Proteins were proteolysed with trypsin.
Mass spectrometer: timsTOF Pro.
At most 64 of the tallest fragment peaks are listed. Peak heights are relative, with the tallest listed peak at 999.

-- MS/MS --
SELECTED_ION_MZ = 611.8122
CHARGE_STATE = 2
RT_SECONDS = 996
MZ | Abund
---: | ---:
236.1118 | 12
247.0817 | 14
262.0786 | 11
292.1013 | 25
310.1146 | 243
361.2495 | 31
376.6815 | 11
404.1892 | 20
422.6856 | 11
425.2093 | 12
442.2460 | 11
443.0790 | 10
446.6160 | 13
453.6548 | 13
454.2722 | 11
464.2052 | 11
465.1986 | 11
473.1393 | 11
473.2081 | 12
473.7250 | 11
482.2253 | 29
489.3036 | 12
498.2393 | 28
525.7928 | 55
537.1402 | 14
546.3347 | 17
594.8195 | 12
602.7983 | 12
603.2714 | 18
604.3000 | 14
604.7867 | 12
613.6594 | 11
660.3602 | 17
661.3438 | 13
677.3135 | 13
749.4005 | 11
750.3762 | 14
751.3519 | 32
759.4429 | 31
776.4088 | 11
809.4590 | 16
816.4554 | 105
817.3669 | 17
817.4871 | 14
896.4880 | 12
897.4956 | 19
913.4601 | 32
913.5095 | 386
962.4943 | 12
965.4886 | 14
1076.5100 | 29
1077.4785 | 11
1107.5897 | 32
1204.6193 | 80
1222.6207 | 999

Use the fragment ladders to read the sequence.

The neutral mass is 1221.610 Da for the 2+ precursor at m/z 611.8122.

y-ion series, C-terminus onward, starting at 19.018 (water plus a proton):
y ion 361.2495: +342.2317 = an open gap
y ion 489.3036: +128.0541 = Q
y ion 546.3347: +57.0311 = G
y ion 660.3602: +114.0255 = N
y ion 759.4429: +99.0827 = V
y ion 816.4554: +57.0125 = G
y ion 913.5095: +97.0541 = P
y ion 1107.5897: +194.0802 = a mass that would fit G + H
Step from the last y ion to MH+: 115.03 = D

From a start of one proton (1.007), the b ions read from the N-terminal end:
b ion 310.1146: +309.1073 = an open gap
b ion 677.3135: +367.1989 = an open gap
b ion 1076.5100: +399.1965 = an open gap
Delta mass, final b ion to full peptide (MH+ minus water): 128.10 = K

Given the precursor mass, the b ion at 1076.5100 and the y ion at 361.2495 break bonds that are 214.14 apart: a mass that would fit L/I + T

The steps fix D<gap 194.0802>PGVNGQ<gap 214.14>K, where a mass stands for residues that they leave open.

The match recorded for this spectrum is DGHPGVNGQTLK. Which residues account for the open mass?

GH accounts for the 194.0802 gap (calc. 194.080).
TL accounts for the 214.14 gap (calc. 214.132).
Its calculated mass is 1221.610 Da, and the precursor gives 1221.610.

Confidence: very high
Fragment assignments:
1222.6207  prec
913.5095  y9
310.1146  b3
816.4554  y8
525.7928  y10^2
1107.5897  y11
361.2495  y3
759.4429  y7
482.2253  b10^2
1076.5100  b11
292.1013  b3-H2O
546.3347  y5
660.3602  y6
677.3135  b7
602.7983  prec-H2O^2
489.3036  y4
896.4880  y9-NH3
473.2081  b10-H2O^2
422.6856  b9-H2O^2